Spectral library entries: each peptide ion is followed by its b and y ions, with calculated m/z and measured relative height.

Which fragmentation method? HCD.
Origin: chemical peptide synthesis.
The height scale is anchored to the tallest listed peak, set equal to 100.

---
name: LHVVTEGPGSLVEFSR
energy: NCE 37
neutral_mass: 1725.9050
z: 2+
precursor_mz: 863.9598
msms:
  175.119: 7  # y_1
  251.150: 100  # b_2
  262.151: 2  # y_2
  350.219: 55  # b_3
  409.219: 9  # y_3
  449.287: 3  # b_4
  538.262: 4  # y_4
  637.330: 3  # y_5
  750.414: 2  # y_6
  837.446: 1  # y_7
  894.468: 2  # y_8
  991.521: 11  # y_9
  1048.542: 26  # y_10
  1177.585: 8  # y_11
  1278.632: 20  # y_12
  1377.701: 23  # y_13
  1476.769: 15  # y_14

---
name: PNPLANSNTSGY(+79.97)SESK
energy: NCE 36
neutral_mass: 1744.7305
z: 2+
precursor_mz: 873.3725
msms:
  147.113: 8  # y_1
  212.103: 100  # b_2
  234.145: 24  # y_2
  309.156: 18  # b_3
  363.187: 2  # y_3
  422.240: 10  # b_4
  450.219: 19  # y_4
  493.277: 7  # b_5
  607.320: 1  # b_6
  693.249: 8  # y_5
  750.271: 28  # y_6
  767.825: 15  # y_14++
  837.303: 30  # y_7
  938.350: 24  # y_8
  1052.393: 14  # y_9
  1139.425: 26  # y_10
  1253.468: 23  # y_11
  1324.505: 29  # y_12
  1437.589: 4  # y_13
  1534.642: 12  # y_14

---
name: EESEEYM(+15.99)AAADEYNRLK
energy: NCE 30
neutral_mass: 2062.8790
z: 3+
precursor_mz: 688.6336
msms:
  147.113: 25  # y_1
  259.092: 25  # b_2
  260.197: 7  # y_2
  346.124: 21  # b_3
  504.759: 25  # y_8++
  540.278: 40  # y_9++
  575.796: 61  # y_10++
  649.314: 59  # y_11++
  693.404: 21  # y_5
  730.846: 100  # y_12++
  795.367: 64  # y_13++
  822.447: 31  # y_6
  859.888: 21  # y_14++
  903.404: 47  # y_15++
  937.474: 41  # y_7
  1008.511: 65  # y_8
  1079.548: 44  # y_9
  1150.585: 49  # y_10
  1297.620: 8  # y_11

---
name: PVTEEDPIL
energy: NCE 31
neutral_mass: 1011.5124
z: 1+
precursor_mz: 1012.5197
msms:
  197.128: 32  # b_2
  245.186: 4  # y_2
  298.176: 30  # b_3
  342.239: 36  # y_3
  427.219: 30  # b_4
  457.266: 6  # y_4
  556.261: 37  # b_5
  671.288: 100  # b_6
  768.341: 9  # b_7
  881.425: 9  # b_8

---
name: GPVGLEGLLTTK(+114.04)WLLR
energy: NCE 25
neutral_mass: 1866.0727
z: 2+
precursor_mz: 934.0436
msms:
  155.081: 10  # b_2
  175.119: 21  # y_1
  254.150: 10  # b_3
  288.203: 23  # y_2
  311.171: 9  # b_4
  401.287: 18  # y_3
  424.255: 39  # b_5
  553.298: 43  # b_6
  587.366: 32  # y_4
  610.320: 11  # b_7
  657.898: 6  # y_10++
  722.420: 6  # y_11++
  723.404: 41  # b_8
  778.962: 6  # y_12++
  807.472: 49  # y_13++
  829.504: 18  # y_5
  836.488: 45  # b_9
  857.007: 4  # y_14++
  905.533: 15  # y_15++
  930.552: 39  # y_6
  937.535: 16  # b_10
  1031.600: 96  # y_7
  1038.583: 8  # b_11
  1144.684: 100  # y_8
  1257.768: 24  # y_9
  1280.721: 16  # b_12
  1314.789: 91  # y_10
  1443.832: 56  # y_11
  1466.800: 8  # b_13
  1556.916: 8  # y_12
  1579.884: 12  # b_14
  1613.937: 7  # y_13
  1692.968: 12  # b_15
  1713.006: 4  # y_14

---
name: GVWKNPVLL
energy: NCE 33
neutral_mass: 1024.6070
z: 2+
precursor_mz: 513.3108
msms:
  132.102: 29  # y_1
  157.097: 15  # b_2
  245.186: 58  # y_2
  341.687: 20  # b_6++
  343.176: 11  # b_3
  441.307: 9  # y_4
  471.271: 25  # b_4
  555.350: 3  # y_5
  585.314: 100  # b_5
  682.367: 14  # b_6
  683.445: 6  # y_6
  781.436: 48  # b_7
  869.524: 13  # y_7
  894.520: 9  # b_8